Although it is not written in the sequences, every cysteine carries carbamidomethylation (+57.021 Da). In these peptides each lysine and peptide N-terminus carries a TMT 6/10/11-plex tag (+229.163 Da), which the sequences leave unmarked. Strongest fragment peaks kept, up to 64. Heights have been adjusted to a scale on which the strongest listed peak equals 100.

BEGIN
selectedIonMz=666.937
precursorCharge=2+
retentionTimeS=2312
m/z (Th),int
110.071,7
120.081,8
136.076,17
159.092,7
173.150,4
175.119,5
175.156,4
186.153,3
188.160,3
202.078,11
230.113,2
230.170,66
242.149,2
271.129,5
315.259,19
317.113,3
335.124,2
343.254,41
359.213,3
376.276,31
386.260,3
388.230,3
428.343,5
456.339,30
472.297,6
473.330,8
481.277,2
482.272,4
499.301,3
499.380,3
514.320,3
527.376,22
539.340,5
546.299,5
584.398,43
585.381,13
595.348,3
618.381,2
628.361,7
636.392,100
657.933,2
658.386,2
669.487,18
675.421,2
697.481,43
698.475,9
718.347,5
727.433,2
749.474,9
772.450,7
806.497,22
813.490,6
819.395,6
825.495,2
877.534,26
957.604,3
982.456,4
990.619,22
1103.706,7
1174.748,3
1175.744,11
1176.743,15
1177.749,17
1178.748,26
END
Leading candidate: LLAGLPYK, 0.99
PTMs: only the fixed ones
Chemical formula: C59[13C]8H111N11[15N]2O14
Calculated mass: 1331.8583 Da
Termini: one end was not made by the enzyme
Labelled peaks:
| m/z | ion |
|---|---|
| 136.076 | imm. Y |
| 230.170 | cleaved tag |
| 242.149 | internal LAG |
| 315.259 | a1 |
| 343.254 | b1 |
| 376.276 | y1 |
| 428.343 | a2 |
| 456.339 | b2 |
| 499.380 | a3 |
| 527.376 | b3 |
| 539.340 | y2 |
| 584.398 | b4 |
| 618.381 | y3-H2O |
| 636.392 | y3 |
| 657.933 | parent-H2O^2 |
| 669.487 | a5 |
| 697.481 | b5 |
| 749.474 | y4 |
| 806.497 | y5 |
| 877.534 | y6 |
| 957.604 | b7 |
| 990.619 | y7 |

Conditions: Biological source: Chryseobacterium sp. P567. Conditions of this sample: strain: WX1; material: cells; time: 24 h; medium: doxycycline degradation medium. The proteins had been digested by trypsin. These are HCD spectra acquired on Orbitrap Exploris 480.